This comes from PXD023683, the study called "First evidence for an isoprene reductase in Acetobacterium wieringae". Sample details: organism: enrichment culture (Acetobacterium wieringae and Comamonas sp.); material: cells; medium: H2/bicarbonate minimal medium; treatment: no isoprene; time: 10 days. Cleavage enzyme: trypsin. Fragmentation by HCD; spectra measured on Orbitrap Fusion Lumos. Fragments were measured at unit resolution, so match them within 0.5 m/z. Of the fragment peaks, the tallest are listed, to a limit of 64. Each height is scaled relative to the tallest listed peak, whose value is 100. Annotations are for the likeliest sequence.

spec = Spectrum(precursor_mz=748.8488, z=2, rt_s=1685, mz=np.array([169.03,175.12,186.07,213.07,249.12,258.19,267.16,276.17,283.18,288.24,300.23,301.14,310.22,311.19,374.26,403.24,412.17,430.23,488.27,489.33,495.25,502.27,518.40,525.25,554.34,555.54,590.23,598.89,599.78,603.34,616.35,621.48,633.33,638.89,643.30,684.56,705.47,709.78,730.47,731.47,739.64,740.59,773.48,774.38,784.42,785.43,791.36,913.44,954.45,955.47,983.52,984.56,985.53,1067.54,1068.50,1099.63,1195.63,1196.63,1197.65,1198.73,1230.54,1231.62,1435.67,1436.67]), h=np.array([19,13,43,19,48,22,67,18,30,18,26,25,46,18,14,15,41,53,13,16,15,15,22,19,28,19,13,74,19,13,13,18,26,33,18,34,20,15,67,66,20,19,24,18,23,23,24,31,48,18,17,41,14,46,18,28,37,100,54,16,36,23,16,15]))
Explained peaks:
- b_2-H2O+, 249.12
- y_2-H2O+, 258.19
- b_2+, 267.16
- y_2+, 276.17
- b_3-H2O+, 412.17
- b_3+, 430.23
- y_4+, 518.40
- b_4-H2O+, 525.25
- y_5+, 633.33
- y_11++, 684.56
- y_7+, 791.36
- y_8+, 954.45
- y_8+ iso1, 955.47
- y_9+, 1067.54
- y_9+ iso1, 1068.50
- y_10+, 1230.54
- y_10+ iso1, 1231.62
Possible peptides:
1. EHYIYTGDELEK [99%]
Calculated mass: 1495.6831 Da; Precursor error: -0.0 ppm; Intensity explained: 31%; Cleavages seen: 8 of 11; Neutral mass: 1495.683 Da